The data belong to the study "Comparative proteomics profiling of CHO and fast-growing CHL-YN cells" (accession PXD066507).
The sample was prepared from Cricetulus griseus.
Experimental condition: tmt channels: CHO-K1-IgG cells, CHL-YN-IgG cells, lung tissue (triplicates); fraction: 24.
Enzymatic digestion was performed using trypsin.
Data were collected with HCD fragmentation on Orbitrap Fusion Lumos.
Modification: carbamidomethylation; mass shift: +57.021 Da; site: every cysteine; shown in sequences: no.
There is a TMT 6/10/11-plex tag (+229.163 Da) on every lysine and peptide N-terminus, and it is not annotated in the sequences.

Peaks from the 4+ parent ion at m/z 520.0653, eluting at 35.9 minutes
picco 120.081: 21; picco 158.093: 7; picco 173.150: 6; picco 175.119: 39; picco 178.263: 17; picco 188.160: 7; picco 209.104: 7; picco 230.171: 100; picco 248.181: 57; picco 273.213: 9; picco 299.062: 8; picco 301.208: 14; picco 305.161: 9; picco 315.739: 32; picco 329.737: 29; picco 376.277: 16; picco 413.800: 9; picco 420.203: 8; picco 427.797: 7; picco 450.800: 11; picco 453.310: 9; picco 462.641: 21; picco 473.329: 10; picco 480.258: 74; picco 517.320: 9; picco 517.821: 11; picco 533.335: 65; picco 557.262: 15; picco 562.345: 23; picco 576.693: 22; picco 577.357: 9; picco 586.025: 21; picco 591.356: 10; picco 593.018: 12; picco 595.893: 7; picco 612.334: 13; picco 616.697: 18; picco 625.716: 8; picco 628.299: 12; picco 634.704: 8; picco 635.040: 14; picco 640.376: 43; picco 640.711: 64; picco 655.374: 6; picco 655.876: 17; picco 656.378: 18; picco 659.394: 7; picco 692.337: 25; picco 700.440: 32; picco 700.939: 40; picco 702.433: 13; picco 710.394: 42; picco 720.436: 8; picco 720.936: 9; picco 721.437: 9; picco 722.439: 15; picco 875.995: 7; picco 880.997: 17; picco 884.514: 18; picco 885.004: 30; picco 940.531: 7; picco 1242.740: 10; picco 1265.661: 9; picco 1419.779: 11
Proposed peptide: AKPVSSKPDSAFR [almost certain, 99%]
Modifications: only the fixed ones
Mass error: +1.0 ppm
Share of listed intensity explained: 43%
Neutral mass: 2076.232 Da
Order taken from the database: P3-V4, S5-K7, P8-D9
Assigned peaks:
120.081 immonium F
158.093 y1-NH3
175.119 y1
230.171 tag ion
273.213 a1
301.208 b1
305.161 y2-NH3
329.737 b2^2
427.797 b4^2
462.641 b7^3
480.258 y4
533.335 b9^3
562.345 b10^3
586.025 b11^3
593.018 y12^3
612.334 y9^2
692.337 y6
710.394 y11^2
1419.779 y11